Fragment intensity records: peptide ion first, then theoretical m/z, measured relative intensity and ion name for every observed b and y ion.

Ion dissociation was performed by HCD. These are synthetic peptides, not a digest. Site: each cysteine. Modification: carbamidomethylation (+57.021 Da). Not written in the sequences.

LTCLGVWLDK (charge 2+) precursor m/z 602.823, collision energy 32
147.113  13 "y1"
215.139  34 "b2"
262.140  26 "y2"
375.170  18 "b3"
375.224  23 "y3"
488.254  2 "b4"
495.758  16 "y8²⁺"
545.275  2 "b5"
546.281  8 "y9²⁺"
561.303  44 "y4"
644.344  2 "b6"
660.372  10 "y5"
717.393  100 "y6"
830.477  53 "y7"
943.507  1 "b8"
990.508  72 "y8"
1091.555  25 "y9"

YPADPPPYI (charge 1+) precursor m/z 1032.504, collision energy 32
261.123  17 "b2"
295.165  6 "y2"
392.218  26 "y3"
447.187  8 "b4"
489.271  100 "y4"
544.240  4 "b5"
586.324  72 "y5"
641.293  5 "b6"

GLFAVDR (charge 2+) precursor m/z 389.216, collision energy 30
171.113  28 "b2"
175.119  37 "y1"
290.146  9 "y2"
304.164  17 "y5²⁺"
318.181  16 "b3"
389.214  97 "y3"
460.251  73 "y4"
607.320  100 "y5"

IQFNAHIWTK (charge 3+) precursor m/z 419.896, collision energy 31
147.113  76 "y1"
242.150  25 "b2"
248.160  80 "y2"
342.695  23 "y5²⁺"
378.214  23 "y6²⁺"
389.218  6 "b3"
434.240  100 "y3"
435.235  49 "y7²⁺"
508.769  41 "y8²⁺"
547.324  51 "y4"
556.288  12 "b9²⁺"
684.383  50 "y5"
711.357  12 "b6"
755.420  44 "y6"
869.463  49 "y7"
1016.531  5 "y8"

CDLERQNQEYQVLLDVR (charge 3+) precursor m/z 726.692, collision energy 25
175.119  7 "y1"
274.187  63 "y2"
276.065  25 "b2"
357.729  1 "y6²⁺"
389.149  12 "b3"
389.214  23 "y3"
421.758  5 "y7²⁺"
458.701  9 "b7²⁺"
502.298  47 "y4"
503.290  12 "y8²⁺"
518.192  5 "b4"
522.730  40 "b8²⁺"
587.251  88 "b9²⁺"
615.382  100 "y5"
668.783  33 "b10²⁺"
674.293  5 "b5"
714.451  96 "y6"
732.812  65 "b11²⁺"
782.346  44 "b12²⁺"
802.351  9 "b6"
830.942  16 "y13²⁺"
838.888  7 "b13²⁺"
842.509  70 "y7"
895.463  28 "y14²⁺"
916.394  17 "b7"
952.005  26 "y15²⁺"
1005.573  55 "y8"
1009.519  6 "y16²⁺"
1044.453  18 "b8"
1134.615  19 "y9"
1173.495  36 "b9"
1336.559  19 "b10"
1464.617  6 "b11"

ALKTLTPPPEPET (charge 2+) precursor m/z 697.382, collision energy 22
120.066  1 "y1"
185.128  2 "b2"
249.108  1 "y2"
313.223  2 "b3"
346.161  45 "y3"
411.758  1 "b8²⁺"
414.271  1 "b4"
475.203  1 "y4"
524.805  1 "b10²⁺"
527.355  7 "b5"
572.256  3 "y5"
573.332  1 "b11²⁺"
605.322  3 "y11²⁺"
628.403  82 "b6"
637.853  6 "b12²⁺"
661.864  1 "y12²⁺"
669.309  7 "y6"
725.456  4 "b7"
766.362  100 "y7"
822.508  2 "b8"
867.409  8 "y8"
919.561  1 "b9"
980.494  1 "y9"
1048.604  37 "b10"
1081.541  4 "y10"
1209.636  2 "y11"
1274.699  1 "b12"